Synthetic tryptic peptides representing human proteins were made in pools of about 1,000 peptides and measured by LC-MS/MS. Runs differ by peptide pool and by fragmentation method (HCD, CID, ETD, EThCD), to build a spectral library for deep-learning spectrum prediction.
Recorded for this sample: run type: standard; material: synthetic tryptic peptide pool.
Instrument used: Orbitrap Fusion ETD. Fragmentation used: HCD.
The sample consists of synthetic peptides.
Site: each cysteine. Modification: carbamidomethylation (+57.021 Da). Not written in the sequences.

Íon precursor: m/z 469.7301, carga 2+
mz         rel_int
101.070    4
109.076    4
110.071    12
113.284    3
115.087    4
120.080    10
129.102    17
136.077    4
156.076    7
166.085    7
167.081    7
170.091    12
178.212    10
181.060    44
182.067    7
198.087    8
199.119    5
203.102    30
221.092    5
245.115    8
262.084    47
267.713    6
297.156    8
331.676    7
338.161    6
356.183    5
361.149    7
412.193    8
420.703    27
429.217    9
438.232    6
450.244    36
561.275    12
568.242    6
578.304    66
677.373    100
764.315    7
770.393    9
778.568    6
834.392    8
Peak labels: y5 (677.373); y4 (578.304); b2 (262.084); y3 (450.244); y4-NH3 (561.275); imm. F (120.080); b2-CH4SO (198.087); b3-CH4SO (297.156); b3 (361.149); y1 (166.085); imm. Q (101.070)
Putative peptide: NM[Oxidation]VQRQF
Confidence: 98%
Not ruled out: none found
Modifications: oxidation on M2; Theoretical neutral mass: 937.4440 Da; Precursor error: +1.8 ppm; Matched intensity: 51%; Cleavages seen: 4 of 6; Neutral mass: 937.446 Da; Cleavage: one end was not made by the enzyme; Residues whose order the peaks leave open: N1-M2, R5-Q6